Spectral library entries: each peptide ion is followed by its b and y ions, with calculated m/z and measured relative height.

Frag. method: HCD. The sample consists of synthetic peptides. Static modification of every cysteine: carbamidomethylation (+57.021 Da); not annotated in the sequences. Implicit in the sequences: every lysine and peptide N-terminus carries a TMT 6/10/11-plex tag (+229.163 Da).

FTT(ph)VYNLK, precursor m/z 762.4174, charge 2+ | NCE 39
376.276/999 y(1)+
377.239/899 b(1)+
478.286/380 b(2)+
489.360/470 y(2)+
603.403/539 y(3)+
766.466/649 y(4)+
865.534/390 y(5)+
921.432/20 b(5)+

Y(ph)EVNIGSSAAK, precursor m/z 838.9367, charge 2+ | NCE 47
376.276/519 y(1)+
447.313/350 y(2)+
473.200/819 b(1)+
518.350/180 y(3)+
602.242/999 b(2)+
605.382/140 y(4)+
692.414/100 y(5)+
701.311/300 b(3)+
749.435/230 y(6)+
815.354/579 b(4)+
862.520/70 y(7)+
928.438/60 b(5)+
976.562/50 y(8)+
985.459/50 b(6)+

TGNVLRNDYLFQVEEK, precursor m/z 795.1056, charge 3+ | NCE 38
253.163/50 y(2)++
331.218/110 b(1)+
376.276/450 y(1)+
435.772/90 b(6)++
492.793/40 b(7)++
502.282/250 b(3)+
505.318/290 y(2)+
550.307/999 b(8)++
601.351/360 b(4)+
631.838/190 b(9)++
634.361/380 y(3)+
688.380/200 b(10)++
714.435/190 b(5)+
733.429/320 y(4)+
761.914/160 b(11)++
825.944/290 b(12)++
861.488/170 y(5)+
875.478/70 b(13)++
939.999/90 b(14)++
1008.556/220 y(6)+
1099.606/170 b(8)+
1121.640/60 y(7)+
1284.704/140 y(8)+
1375.753/50 b(10)+
1522.822/60 b(11)+
1650.880/50 b(12)+

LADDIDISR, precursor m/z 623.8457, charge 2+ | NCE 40
175.119/949 y(1)+
262.151/190 y(2)+
343.254/350 b(1)+
375.235/999 y(3)+
414.291/160 b(2)+
490.262/60 y(4)+
529.318/290 b(3)+
603.346/430 y(5)+
644.345/749 b(4)+
718.373/240 y(6)+
757.429/100 b(5)+
872.456/779 b(6)+
904.437/110 y(8)+

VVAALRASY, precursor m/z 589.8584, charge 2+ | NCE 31
182.081/200 y(1)+
269.113/250 y(2)+
329.239/659 b(1)+
420.287/539 b(6)++
428.307/300 b(2)+
455.805/120 b(7)++
496.251/30 y(4)+
499.344/390 b(3)+
570.381/699 b(4)+
609.336/60 y(5)+
680.373/170 y(6)+
683.465/320 b(5)+
751.410/430 y(7)+
850.478/999 y(8)+

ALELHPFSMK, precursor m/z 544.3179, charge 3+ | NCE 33
301.207/40 b(1)+
371.212/20 y(4)++
376.276/220 y(1)+
397.242/420 b(5)++
414.291/60 b(2)+
419.738/799 y(5)++
445.768/60 b(6)++
488.268/40 y(6)++
507.316/210 y(2)+
519.303/80 b(7)++
543.334/569 b(3)+
544.810/569 y(7)++
562.819/30 b(8)++
594.348/819 y(3)+
656.418/999 b(4)+
741.417/350 y(4)+
793.477/500 b(5)+
838.469/649 y(5)+

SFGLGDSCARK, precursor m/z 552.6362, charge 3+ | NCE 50
266.692/20 y(2)++
302.211/30 y(3)++
317.202/559 b(1)+
376.276/659 y(1)+
382.226/10 y(4)++
425.742/160 y(5)++
464.271/330 b(2)+
521.292/999 b(3)+
532.377/10 y(2)+
596.819/20 y(9)++
634.376/190 b(4)+
670.353/10 y(10)++
691.398/150 b(5)+
763.445/10 y(4)+
806.425/320 b(6)+
850.477/80 y(5)+
893.457/40 b(7)+
1022.525/50 y(7)+
1124.524/30 b(9)+
1192.631/20 y(9)+

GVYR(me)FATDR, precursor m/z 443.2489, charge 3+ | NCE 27
175.119/999 y(1)+
231.619/10 y(4)++
287.192/30 b(1)+
290.146/60 y(2)+
305.153/30 y(5)++
360.224/320 b(4)++
386.260/310 b(2)+
390.212/40 y(6)++
391.194/220 y(3)+
433.758/30 b(5)++
462.231/310 y(4)+
469.276/50 b(6)++
471.743/40 y(7)++
519.800/40 b(7)++
549.323/350 b(3)+
577.314/749 b(8)++
609.299/240 y(5)+

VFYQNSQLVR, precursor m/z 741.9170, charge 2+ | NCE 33
175.119/779 y(1)+
274.187/90 y(2)+
329.239/999 b(1)+
387.271/90 y(3)+
476.307/430 b(2)+
515.330/50 y(4)+
602.362/90 y(5)+
639.370/280 b(3)+
716.405/120 y(6)+
767.429/250 b(4)+
844.464/150 y(7)+
881.472/130 b(5)+
968.504/100 b(6)+
1007.527/220 y(8)+
1096.562/160 b(7)+
1154.595/500 y(9)+
1209.646/100 b(8)+
1308.715/100 b(9)+

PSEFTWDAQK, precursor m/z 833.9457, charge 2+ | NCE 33
327.223/10 b(1)+
376.276/450 y(1)+
414.255/160 b(2)+
504.334/200 y(2)+
543.298/410 b(3)+
575.371/999 y(3)+
791.414/220 b(5)+
876.478/170 y(5)+
977.525/210 y(6)+
1092.520/500 b(7)+
1124.594/130 y(7)+
1163.557/90 b(8)+
1253.636/40 y(8)+
1291.616/100 b(9)+
1340.668/50 y(9)+

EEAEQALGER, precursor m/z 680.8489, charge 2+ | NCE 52
175.119/999 y(1)+
304.162/60 y(2)+
359.213/500 b(1)+
361.183/110 y(3)+
474.267/70 y(4)+
488.255/629 b(2)+
545.304/50 y(5)+
559.292/500 b(3)+
673.363/40 y(6)+
688.335/410 b(4)+
816.394/170 b(5)+
873.442/30 y(8)+
887.431/30 b(6)+
1002.485/10 y(9)+

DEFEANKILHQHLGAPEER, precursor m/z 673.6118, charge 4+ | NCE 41
175.119/360 y(1)+
304.162/440 y(2)+
345.197/150 b(1)+
433.204/20 y(3)+
454.733/60 y(8)++
474.240/160 b(2)+
530.257/220 y(4)+
552.643/60 b(10)+++
586.339/20 y(13)+++
595.330/90 b(11)+++
601.294/80 y(5)+
621.308/130 b(3)+
641.016/20 b(12)+++
646.848/999 b(7)++
658.315/849 y(6)+
697.718/40 b(14)+++
703.390/719 b(8)++
721.397/20 b(15)+++
750.351/230 b(4)+
759.932/569 b(9)++
771.400/569 y(7)+
821.388/90 b(5)+
828.461/210 b(10)++
879.005/30 y(13)++
892.491/110 b(11)++
908.458/250 y(8)+
935.431/60 b(6)+
1036.517/50 y(9)+
1173.576/40 y(10)+

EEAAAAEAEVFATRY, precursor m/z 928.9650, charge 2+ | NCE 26
338.182/70 y(2)+
359.213/639 b(1)+
439.230/120 y(3)+
488.255/769 b(2)+
510.267/200 y(4)+
559.292/599 b(3)+
630.330/799 b(4)+
657.336/300 y(5)+
701.367/619 b(5)+
756.404/629 y(6)+
772.404/410 b(6)+
838.428/999 b(14)++
885.446/140 y(7)+
901.446/559 b(7)+
956.484/599 y(8)+
972.484/130 b(8)+
1085.526/180 y(9)+
1101.526/430 b(9)+
1156.563/300 y(10)+
1200.595/190 b(10)+
1227.600/280 y(11)+
1298.638/170 y(12)+
1347.663/90 b(11)+
1369.675/220 y(13)+